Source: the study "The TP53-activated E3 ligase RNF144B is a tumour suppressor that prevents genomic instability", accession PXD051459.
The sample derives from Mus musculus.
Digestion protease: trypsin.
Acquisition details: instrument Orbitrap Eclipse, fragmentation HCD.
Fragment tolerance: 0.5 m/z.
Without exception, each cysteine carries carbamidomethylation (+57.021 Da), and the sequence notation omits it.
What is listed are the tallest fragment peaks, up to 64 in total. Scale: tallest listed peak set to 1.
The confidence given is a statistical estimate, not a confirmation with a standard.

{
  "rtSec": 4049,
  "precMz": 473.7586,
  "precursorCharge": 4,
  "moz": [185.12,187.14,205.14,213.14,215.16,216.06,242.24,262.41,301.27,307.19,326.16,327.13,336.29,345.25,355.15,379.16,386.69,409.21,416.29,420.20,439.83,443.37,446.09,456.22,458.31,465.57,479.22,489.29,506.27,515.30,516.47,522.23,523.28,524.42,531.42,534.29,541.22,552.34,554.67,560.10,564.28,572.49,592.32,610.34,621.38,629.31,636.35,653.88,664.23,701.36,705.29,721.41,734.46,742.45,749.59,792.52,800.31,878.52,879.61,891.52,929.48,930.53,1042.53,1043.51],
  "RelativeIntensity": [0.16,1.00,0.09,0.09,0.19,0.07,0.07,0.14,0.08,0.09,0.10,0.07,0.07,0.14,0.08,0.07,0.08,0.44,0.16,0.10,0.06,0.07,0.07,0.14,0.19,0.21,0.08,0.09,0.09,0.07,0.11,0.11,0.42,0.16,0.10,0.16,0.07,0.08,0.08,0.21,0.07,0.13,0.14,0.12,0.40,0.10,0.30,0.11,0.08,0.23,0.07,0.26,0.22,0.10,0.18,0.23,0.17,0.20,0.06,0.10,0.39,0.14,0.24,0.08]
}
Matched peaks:
187.14	a2
205.14	y3^2+
215.16	b2
409.21	y3
439.83	y7^2+
458.31	b9^2+
489.29	y8^2+
506.27	y4-NH3
523.28	y4
524.42	y4 isotope
541.22	y14^3+
572.49	b11^2+
629.31	b12^2+
636.35	y5
742.45	b14^2+
749.59	y6
878.52	y7
879.61	y7 isotope
Candidate: TLGN[Deamidated]GRPFAVELLNPHR
Estimated confidence: probable, 90%
Monoisotopic mass: 1891.0064 Da
Share of listed intensity explained: 39%
From protein: tRNA pseudouridine synthase Pus10 (Pus10, Q9D3U0)
Location: 347-363
Precursor neutral mass: 1891.005 Da
Order taken from the database: T1-L2, N4-A9, P15-R17